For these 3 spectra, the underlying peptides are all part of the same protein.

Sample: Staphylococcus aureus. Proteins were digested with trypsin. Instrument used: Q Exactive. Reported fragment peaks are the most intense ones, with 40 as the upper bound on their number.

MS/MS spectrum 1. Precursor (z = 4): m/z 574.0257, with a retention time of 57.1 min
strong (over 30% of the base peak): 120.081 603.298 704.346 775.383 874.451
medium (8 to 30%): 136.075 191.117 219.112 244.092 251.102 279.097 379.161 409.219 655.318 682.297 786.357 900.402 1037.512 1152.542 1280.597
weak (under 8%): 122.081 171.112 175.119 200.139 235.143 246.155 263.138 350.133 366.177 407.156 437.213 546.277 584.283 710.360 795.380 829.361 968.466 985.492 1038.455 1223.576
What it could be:
1. AFLDHAMNLGADYVATGHYAR | secure
Fragment matches: 775.383 [y7], 704.346 [y6], 874.451 [y8], 603.298 [y5], 120.081 [imm. F], 191.117 [a2], 900.402 [b8], 136.075 [imm. Y], 1037.512 [y9], 1280.597 [y12], 1152.542 [y10], 655.318 [b6], 786.357 [b7], 251.102 [int DY-CO], 244.092 [int GAD], 279.097 [int DY], 409.219 [y3], 219.112 [b2], 546.277 [y4], 584.283 [b5], 366.177 [int LDH], 407.156 [int GADY], 235.143 [int YV-CO], 437.213 [int LDHA], 175.119 [y1], 246.155 [y2], 795.380 [b15^2], 1223.576 [y11], 263.138 [int YV], 350.133 [int ADY], 171.112 [int LG]

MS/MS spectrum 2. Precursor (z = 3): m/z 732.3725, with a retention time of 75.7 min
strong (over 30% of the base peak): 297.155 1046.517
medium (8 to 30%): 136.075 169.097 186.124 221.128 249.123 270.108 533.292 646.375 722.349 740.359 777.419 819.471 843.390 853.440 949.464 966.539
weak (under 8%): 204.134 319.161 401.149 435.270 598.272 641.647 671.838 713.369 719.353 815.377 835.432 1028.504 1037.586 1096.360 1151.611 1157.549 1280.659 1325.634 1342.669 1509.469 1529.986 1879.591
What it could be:
1. TFLSQYLPAQPGDMITLDGK | secure
Fragment matches: 1046.517 [y10], 297.155 [int PAQ], 722.349 [b6-H2O], 740.359 [b6], 533.292 [y5], 949.464 [y9], 221.128 [a2], 169.097 [int PA], 186.124 [y2-H2O], 136.075 [imm. Y], 270.108 [int PGD], 853.440 [b7], 249.123 [b2], 777.419 [y7], 646.375 [y6], 1157.549 [y11-NH3], 1342.669 [y13], 835.432 [b7-H2O], 671.838 [y13^2], 204.134 [y2], 1028.504 [y10-H2O], 319.161 [y3], 1325.634 [y13-NH3], 401.149 [int PGDM]

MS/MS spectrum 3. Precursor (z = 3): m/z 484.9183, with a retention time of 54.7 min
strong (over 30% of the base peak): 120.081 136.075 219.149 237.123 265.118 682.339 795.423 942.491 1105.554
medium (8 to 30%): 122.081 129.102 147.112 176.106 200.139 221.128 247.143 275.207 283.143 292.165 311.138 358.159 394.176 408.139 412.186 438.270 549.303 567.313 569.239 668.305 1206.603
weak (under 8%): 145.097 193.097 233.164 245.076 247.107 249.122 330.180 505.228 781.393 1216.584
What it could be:
1. VFTYFLDEYKK | secure
Fragment matches: 942.491 [y7], 237.123 [int TY-CO], 120.081 [imm. F], 795.423 [y6], 219.149 [a2], 682.339 [y5], 1105.554 [y8], 136.075 [imm. Y], 265.118 [int TY], 129.102 [y1-H2O], 567.313 [y4], 1206.603 [y9], 283.143 [int YF-CO], 438.270 [y3], 247.143 [b2], 292.165 [int YK], 394.176 [int FTY-H2O], 221.128 [int FT-CO], 275.207 [y2], 412.186 [int FTY], 147.112 [y1], 358.159 [int LDE], 311.138 [int YF], 549.303 [y4-H2O], 408.139 [int DEY], 330.180 [b3-H2O], 245.076 [int DE], 505.228 [int FLDE], 247.107 [int TY-H2O], 249.122 [int FT]

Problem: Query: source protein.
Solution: tRNA-specific 2-thiouridylase MnmA (mnmA, Q931Q6).

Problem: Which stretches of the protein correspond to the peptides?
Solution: VFTYFLDEYKK (82-92), AFLDHAMNLGADYVATGHYAR (110-130), TFLSQYLPAQPGDMITLDGK (208-227).

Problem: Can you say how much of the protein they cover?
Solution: The protein has 372 residues and they cover 52 of them (14%).